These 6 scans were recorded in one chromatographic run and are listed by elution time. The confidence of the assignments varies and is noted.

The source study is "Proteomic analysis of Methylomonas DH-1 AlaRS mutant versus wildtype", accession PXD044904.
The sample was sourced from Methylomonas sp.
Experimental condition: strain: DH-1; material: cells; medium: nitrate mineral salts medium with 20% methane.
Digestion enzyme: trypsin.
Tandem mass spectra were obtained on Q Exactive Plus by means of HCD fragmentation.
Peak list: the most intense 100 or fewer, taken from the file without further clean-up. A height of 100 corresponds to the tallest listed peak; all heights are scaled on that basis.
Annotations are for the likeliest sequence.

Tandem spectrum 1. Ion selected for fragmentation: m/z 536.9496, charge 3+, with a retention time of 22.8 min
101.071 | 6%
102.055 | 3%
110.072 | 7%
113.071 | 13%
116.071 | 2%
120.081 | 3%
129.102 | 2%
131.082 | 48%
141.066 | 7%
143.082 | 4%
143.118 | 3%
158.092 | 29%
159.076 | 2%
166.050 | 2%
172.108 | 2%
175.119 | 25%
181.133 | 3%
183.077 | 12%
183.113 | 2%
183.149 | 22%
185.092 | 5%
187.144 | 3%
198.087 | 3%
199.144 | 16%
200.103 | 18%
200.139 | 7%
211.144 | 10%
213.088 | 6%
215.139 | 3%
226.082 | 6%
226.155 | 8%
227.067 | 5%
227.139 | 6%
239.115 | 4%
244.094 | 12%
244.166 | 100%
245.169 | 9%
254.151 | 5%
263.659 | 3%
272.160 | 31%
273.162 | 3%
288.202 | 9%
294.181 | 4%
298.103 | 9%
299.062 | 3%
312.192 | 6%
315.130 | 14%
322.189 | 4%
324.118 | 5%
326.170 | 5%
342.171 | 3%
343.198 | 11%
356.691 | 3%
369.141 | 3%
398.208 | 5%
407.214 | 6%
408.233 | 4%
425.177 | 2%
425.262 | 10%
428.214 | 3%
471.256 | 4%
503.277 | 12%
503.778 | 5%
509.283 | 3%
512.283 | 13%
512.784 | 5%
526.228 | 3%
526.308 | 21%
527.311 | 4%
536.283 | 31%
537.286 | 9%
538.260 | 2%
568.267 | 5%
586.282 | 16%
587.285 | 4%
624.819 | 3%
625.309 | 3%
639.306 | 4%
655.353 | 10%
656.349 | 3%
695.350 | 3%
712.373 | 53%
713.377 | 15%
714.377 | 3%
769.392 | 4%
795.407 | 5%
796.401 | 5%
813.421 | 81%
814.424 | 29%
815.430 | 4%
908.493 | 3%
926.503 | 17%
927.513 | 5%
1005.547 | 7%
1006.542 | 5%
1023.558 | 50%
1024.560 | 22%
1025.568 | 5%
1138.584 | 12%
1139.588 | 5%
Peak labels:
175.119  y1
288.202  y2
425.262  y3
526.308  y4
263.659  y4^2
655.353  y5
712.373  y6
356.691  y6^2
813.421  y7
407.214  y7^2
926.503  y8
1023.558  y9
512.283  y9^2
1138.584  y10
159.076  b1
272.160  b2
343.198  b3
471.256  b4
586.282  b5
158.092  y1-NH3
408.233  y3-NH3
509.283  y4-NH3
695.350  y6-NH3
795.407  y7-H2O
796.401  y7-NH3
398.208  y7-H2O^2
908.493  y8-H2O
1005.547  y9-H2O
503.277  y9-H2O^2
624.819  y11-H2O^2
625.309  y11-NH3^2
254.151  b2-H2O
568.267  b5-H2O
131.082  a1
244.166  a2
172.108  int AQ-CO
183.149  int PL-CO
185.092  int DP-CO
187.144  int LT-CO
200.103  int AQ
211.144  int PL
213.088  int DP
215.139  int LT
239.115  int TH
244.094  int QD
294.181  int PLT-H2O
312.192  int PLT
315.130  int AQD
326.170  int DPL
425.177  int GETH
428.214  int LAQD
101.071  Imm-Q
102.055  Imm-E
110.072  Imm-H
245.169  a2 M+1
273.162  b2 M+1
503.778  y9-H2O^2 M+1
512.784  y9^2 M+1
527.311  y4 M+1
587.285  b5 M+1
713.377  y6 M+1
714.377  y6 M+2
814.424  y7 M+1
815.430  y7 M+2
927.513  y8 M+1
1006.542  y9-H2O M+1
1024.560  y9 M+1
1025.568  y9 M+2
1139.588  y10 M+1
Sequence: (cam)-TLAQDPLTGETHLR (strong)

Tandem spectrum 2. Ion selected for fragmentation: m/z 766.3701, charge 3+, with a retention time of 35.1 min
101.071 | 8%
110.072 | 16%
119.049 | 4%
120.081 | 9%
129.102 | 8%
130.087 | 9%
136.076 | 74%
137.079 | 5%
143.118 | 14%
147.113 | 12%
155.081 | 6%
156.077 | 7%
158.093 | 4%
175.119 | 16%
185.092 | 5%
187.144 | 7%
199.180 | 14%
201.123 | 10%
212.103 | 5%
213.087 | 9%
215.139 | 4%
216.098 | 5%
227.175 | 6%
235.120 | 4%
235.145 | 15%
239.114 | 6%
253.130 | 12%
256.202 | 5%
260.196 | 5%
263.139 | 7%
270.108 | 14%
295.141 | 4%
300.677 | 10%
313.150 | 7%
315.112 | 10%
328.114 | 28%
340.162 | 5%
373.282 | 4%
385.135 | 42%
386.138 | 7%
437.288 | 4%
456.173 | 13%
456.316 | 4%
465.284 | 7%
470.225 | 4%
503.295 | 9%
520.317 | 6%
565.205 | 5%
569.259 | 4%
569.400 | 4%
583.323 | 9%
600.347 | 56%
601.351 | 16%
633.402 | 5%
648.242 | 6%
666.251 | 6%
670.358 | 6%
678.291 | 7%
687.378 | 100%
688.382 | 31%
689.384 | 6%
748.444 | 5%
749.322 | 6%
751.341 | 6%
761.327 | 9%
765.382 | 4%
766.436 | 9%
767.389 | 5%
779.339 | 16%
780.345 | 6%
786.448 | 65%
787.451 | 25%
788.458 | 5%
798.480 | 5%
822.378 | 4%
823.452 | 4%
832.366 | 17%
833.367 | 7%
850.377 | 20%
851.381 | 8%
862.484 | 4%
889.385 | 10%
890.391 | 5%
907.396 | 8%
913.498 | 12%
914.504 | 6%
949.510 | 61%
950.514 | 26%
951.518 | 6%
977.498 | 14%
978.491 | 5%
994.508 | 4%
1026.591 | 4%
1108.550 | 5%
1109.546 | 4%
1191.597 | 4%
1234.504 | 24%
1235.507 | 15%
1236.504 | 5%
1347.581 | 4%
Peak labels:
175.119  y1
503.295  y4
600.347  y5
300.677  y5^2
687.378  y6
786.448  y7
949.510  y8
666.251  b6
779.339  b7
850.377  b8
907.396  b9
1234.504  b12
1347.581  b13
158.093  y1-NH3
583.323  y5-NH3
670.358  y6-NH3
648.242  b6-H2O
761.327  b7-H2O
832.366  b8-H2O
889.385  b9-H2O
751.341  a7
822.378  a8
155.081  int PG
185.092  int SP
213.087  int PD
216.098  int SQ
235.145  int YV-CO
263.139  int YV
270.108  int GPD
295.141  int PSQ-H2O
313.150  int PSQ
315.112  int PGC(cam)
328.114  int PDD
385.135  int GPDD
565.205  int PGC(cam)SY
678.291  int PGC(cam)SYL
101.071  Imm-Q
136.076  Imm-Y
137.079  Imm-Y M+1
386.138  int GPDD M+1
601.351  y5 M+1
688.382  y6 M+1
689.384  y6 M+2
780.345  b7 M+1
787.451  y7 M+1
788.458  y7 M+2
833.367  b8-H2O M+1
851.381  b8 M+1
890.391  b9-H2O M+1
950.514  y8 M+1
951.518  y8 M+2
1235.507  b12 M+1
1236.504  b12 M+2
Sequence: TPGC(cam)SYLAGPDDIYVSPSQIR at M+1 (very strong)

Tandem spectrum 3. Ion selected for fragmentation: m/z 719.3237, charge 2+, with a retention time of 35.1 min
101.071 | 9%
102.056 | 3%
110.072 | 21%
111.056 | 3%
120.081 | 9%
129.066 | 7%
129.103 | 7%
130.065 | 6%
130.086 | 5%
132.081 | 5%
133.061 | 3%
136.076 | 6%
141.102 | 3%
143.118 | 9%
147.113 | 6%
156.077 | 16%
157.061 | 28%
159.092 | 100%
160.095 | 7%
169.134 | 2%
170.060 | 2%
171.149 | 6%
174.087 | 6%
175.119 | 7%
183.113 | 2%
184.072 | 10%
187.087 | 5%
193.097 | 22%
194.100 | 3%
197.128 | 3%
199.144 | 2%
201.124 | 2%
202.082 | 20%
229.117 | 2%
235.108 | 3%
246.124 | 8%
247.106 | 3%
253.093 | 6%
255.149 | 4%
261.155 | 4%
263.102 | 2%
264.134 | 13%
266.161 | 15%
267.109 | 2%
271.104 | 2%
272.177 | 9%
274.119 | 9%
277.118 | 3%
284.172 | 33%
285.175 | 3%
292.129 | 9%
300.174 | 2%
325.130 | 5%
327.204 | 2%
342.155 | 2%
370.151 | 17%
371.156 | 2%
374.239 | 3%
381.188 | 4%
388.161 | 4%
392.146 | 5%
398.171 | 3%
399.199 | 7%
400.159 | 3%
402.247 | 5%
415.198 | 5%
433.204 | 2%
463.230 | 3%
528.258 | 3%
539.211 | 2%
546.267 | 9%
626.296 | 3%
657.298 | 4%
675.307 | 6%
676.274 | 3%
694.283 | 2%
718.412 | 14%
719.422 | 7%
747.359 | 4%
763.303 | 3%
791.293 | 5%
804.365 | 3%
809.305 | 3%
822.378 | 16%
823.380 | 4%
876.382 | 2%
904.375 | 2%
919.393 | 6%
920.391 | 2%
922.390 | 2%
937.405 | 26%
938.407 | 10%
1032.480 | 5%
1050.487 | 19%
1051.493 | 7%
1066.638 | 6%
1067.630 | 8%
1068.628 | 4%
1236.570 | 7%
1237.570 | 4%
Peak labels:
147.113  y1
284.172  y2
399.199  y3
546.267  y4
675.307  y5
822.378  y6
937.405  y7
1050.487  y8
1236.570  y9
202.082  b2
388.161  b3
129.103  y1-H2O
130.086  y1-NH3
266.161  y2-H2O
381.188  y3-H2O
528.258  y4-H2O
657.298  y5-H2O
804.365  y6-H2O
919.393  y7-H2O
1032.480  y8-H2O
184.072  b2-H2O
370.151  b3-H2O
174.087  a2
201.124  int LD-CO
229.117  int LD
235.108  int DF-CO
246.124  int SW-CO
253.093  int DH
263.102  int DF
274.119  int SW
277.118  int FE
392.146  int DFE
400.159  int FDH
415.198  int WLD
539.211  int DFEF
102.056  Imm-E
110.072  Imm-H
120.081  Imm-F
159.092  Imm-W
160.095  Imm-W M+1
285.175  y2 M+1
371.156  b3-H2O M+1
823.380  y6 M+1
920.391  y7-H2O M+1
938.407  y7 M+1
1051.493  y8 M+1
1237.570  y9 M+1
Sequence: (cam)-GSWLDFEFDHK (moderate)

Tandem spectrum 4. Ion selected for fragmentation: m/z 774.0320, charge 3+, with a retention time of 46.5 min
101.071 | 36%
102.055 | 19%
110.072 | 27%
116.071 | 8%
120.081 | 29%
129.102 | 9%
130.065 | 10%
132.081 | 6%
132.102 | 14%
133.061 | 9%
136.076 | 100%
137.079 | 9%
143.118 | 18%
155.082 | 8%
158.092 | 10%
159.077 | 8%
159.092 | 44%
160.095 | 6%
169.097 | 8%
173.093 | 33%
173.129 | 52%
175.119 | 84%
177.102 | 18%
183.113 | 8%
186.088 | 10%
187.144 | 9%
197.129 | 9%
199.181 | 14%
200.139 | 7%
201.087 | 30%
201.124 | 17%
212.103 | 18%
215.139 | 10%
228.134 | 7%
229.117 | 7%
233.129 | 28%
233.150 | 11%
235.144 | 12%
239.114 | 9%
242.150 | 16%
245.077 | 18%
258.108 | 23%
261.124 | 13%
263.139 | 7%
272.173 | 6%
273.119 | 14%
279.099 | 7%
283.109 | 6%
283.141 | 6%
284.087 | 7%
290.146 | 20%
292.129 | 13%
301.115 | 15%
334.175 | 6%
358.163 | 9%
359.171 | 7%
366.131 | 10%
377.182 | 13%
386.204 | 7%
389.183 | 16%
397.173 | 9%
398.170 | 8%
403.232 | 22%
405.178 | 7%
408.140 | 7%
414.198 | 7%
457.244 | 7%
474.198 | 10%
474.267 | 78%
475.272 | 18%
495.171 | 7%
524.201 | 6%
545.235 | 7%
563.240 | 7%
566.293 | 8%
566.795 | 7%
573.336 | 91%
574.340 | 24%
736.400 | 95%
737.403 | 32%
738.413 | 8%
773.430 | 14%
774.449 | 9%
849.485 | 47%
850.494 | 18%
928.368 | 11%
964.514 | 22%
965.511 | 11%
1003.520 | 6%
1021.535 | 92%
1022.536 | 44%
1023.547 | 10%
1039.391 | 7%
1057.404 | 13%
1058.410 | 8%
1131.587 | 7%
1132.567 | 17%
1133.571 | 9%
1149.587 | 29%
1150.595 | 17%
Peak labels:
175.119  y1
290.146  y2
403.232  y3
474.267  y4
573.336  y5
736.400  y6
849.485  y7
964.514  y8
1021.535  y9
1149.587  y10
201.087  b2
258.108  b3
405.178  b4
563.240  b6
928.368  b9
1057.404  b10
158.092  y1-NH3
273.119  y2-NH3
386.204  y3-NH3
457.244  y4-NH3
1003.520  y9-H2O
1131.587  y10-H2O
1132.567  y10-NH3
566.293  y10-H2O^2
474.198  b5-H2O
545.235  b6-H2O
1039.391  b10-H2O
173.093  a2
377.182  a4
159.077  int SA
186.088  int QG
201.124  int DL-CO
229.117  int DL
235.144  int YV-CO
242.150  int LQ
245.077  int DE
263.139  int YV
279.099  int YD
292.129  int GFS
301.115  int QGD
334.175  int YVA
358.163  int DEL
366.131  int SYD
408.140  int YDE
414.198  int LQGD
495.171  int SYDE
101.071  Imm-Q
102.055  Imm-E
120.081  Imm-F
136.076  Imm-Y
137.079  Imm-Y M+1
475.272  y4 M+1
566.795  y10-H2O^2 M+1
574.340  y5 M+1
737.403  y6 M+1
850.494  y7 M+1
965.511  y8 M+1
1022.536  y9 M+1
1023.547  y9 M+2
1058.410  b10 M+1
1133.571  y10-NH3 M+1
1150.595  y10 M+1
Sequence: AEGFSASYDELQGDLYVALDR at M+1 (very strong)

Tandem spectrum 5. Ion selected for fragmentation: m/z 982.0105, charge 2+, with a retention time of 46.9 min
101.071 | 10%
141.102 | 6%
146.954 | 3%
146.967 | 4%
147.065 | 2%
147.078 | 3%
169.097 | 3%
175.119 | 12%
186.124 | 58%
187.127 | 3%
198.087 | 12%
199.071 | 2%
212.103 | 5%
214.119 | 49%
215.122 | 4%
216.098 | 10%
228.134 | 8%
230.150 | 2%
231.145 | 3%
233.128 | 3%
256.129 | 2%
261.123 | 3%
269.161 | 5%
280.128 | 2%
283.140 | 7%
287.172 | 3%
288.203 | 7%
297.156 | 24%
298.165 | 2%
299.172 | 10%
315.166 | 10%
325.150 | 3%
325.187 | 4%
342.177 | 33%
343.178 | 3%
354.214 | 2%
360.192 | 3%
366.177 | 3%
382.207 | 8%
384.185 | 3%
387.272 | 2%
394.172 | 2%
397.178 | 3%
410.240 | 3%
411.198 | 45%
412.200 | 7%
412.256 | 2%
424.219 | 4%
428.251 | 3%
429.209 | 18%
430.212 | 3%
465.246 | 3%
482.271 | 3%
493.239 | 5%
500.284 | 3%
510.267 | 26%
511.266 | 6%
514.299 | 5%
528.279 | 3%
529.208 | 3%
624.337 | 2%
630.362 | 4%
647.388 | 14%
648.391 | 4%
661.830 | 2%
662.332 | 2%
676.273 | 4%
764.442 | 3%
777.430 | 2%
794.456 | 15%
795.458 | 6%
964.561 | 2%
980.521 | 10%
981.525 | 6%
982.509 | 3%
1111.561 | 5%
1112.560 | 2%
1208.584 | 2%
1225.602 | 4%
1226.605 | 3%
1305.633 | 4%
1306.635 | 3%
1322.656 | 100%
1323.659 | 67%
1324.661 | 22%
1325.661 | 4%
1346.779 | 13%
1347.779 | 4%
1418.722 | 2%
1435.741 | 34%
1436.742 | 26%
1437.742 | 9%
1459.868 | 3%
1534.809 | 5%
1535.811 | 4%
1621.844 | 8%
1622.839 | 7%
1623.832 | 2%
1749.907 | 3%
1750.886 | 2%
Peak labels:
175.119  y1
288.203  y2
387.272  y3
647.388  y5
794.456  y6
1111.561  y9
1225.602  y10
1322.656  y11
661.830  y11^2
1435.741  y12
1534.809  y13
1621.844  y14
1749.907  y15
214.119  b2
342.177  b3
429.209  b4
528.279  b5
630.362  y5-NH3
777.430  y6-NH3
1208.584  y10-NH3
1305.633  y11-NH3
1418.722  y12-NH3
325.150  b3-NH3
411.198  b4-H2O
510.267  b5-H2O
624.337  b6-NH3
186.124  a2
500.284  a5
198.087  int QS-H2O
212.103  int PN
216.098  int QS
228.134  int VQ
233.128  int PY-CO
261.123  int PY
297.156  int VQS-H2O
315.166  int VQS
325.187  int LPN
360.192  int PYV
428.251  int QSVL
529.208  int PNMGE
676.273  int PNMGEF
101.071  Imm-Q
187.127  a2 M+1
215.122  b2 M+1
343.178  b3 M+1
412.200  b4-H2O M+1
430.212  b4 M+1
511.266  b5-H2O M+1
648.391  y5 M+1
662.332  y11^2 M+1
795.458  y6 M+1
1112.560  y9 M+1
1226.605  y10 M+1
1306.635  y11-NH3 M+1
1323.659  y11 M+1
1324.661  y11 M+2
1325.661  y11 M+3
1436.742  y12 M+1
1437.742  y12 M+2
1535.811  y13 M+1
1622.839  y14 M+1
1623.832  y14 M+2
Sequence: (cam)-GVQSVLPNMGEFPYVLR (moderate)

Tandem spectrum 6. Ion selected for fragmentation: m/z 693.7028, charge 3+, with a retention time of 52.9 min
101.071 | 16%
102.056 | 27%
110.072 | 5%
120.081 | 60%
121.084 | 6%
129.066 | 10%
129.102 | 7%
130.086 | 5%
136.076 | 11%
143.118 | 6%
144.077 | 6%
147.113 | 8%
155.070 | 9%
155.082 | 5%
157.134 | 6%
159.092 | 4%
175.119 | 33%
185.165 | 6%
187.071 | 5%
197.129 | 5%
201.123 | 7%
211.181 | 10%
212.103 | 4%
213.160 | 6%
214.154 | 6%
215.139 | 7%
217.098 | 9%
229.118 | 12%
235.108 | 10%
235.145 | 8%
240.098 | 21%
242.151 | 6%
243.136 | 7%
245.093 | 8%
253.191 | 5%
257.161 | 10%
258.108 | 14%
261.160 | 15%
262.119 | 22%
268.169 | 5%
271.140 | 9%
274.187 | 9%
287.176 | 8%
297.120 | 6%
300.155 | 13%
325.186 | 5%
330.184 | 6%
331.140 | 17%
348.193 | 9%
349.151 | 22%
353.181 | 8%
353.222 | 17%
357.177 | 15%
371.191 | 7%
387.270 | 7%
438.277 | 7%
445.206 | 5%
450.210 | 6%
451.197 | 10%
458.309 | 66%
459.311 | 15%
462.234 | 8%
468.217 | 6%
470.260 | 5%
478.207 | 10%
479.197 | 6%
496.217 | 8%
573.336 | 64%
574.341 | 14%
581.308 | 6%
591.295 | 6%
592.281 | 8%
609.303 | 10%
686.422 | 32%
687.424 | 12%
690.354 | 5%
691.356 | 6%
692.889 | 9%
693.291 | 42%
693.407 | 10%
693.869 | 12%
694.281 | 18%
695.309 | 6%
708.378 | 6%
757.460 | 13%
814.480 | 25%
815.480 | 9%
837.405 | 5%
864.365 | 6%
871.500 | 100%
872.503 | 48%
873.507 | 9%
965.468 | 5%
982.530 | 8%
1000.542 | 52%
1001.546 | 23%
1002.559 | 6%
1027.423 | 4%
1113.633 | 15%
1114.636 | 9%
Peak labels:
175.119  y1
274.187  y2
387.270  y3
458.309  y4
573.336  y5
287.176  y5^2
686.422  y6
757.460  y7
814.480  y8
871.500  y9
1000.542  y10
1113.633  y11
262.119  b2
349.151  b3
496.217  b4
609.303  b5
708.378  b6
837.405  b7
965.468  b8
257.161  y2-NH3
982.530  y10-H2O
245.093  b2-NH3
331.140  b3-H2O
478.207  b4-H2O
479.197  b4-NH3
591.295  b5-H2O
592.281  b5-NH3
690.354  b6-H2O
581.308  a5
129.066  int GA
185.165  int IV-CO
187.071  int EG
201.123  int VE-CO
213.160  int IV
214.154  int QL-CO
215.139  int LE-CO
217.098  int SF-H2O
229.118  int VE
235.108  int SF
240.098  int EQ-H2O
242.151  int QL
243.136  int LE
258.108  int EQ
261.160  int FI
300.155  int LEG
330.184  int SFI-H2O
348.193  int SFI
353.181  int EQL-H2O
357.177  int VEQ
371.191  int EQL
462.234  int NSFI
470.260  int IVEQ
101.071  Imm-Q
102.056  Imm-E
120.081  Imm-F
121.084  Imm-F M+1
459.311  y4 M+1
574.341  y5 M+1
687.424  y6 M+1
691.356  b6-H2O M+1
815.480  y8 M+1
872.503  y9 M+1
873.507  y9 M+2
1001.546  y10 M+1
1114.636  y11 M+1
Sequence: FNSFIVEQLEGGAIDALVR at M+1 (very strong)